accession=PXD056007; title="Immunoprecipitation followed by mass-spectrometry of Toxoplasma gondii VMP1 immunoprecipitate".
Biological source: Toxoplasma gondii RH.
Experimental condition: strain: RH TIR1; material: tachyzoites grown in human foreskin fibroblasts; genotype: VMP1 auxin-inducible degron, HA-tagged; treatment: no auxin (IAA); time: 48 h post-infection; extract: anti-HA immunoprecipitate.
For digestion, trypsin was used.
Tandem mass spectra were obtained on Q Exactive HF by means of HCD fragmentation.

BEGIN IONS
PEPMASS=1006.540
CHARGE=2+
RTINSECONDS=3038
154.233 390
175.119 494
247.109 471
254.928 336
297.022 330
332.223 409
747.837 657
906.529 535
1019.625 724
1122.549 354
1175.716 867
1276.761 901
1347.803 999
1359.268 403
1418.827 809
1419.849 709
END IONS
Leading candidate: GAGGYGMAATGVIATLYGLLR
Assignment confidence: 90%
Molecular formula: C90H146N24O26S
Explained intensity: 51%
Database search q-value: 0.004
Measured neutral mass: 2011.065 Da
Stretches of unproven order: G1-M7, G11-V12, I13-L20
Labelled peaks:
- 175.119: y1
- 1019.625: y9
- 1175.716: y11
- 1276.761: y12
- 1347.803: y13
- 1418.827: y14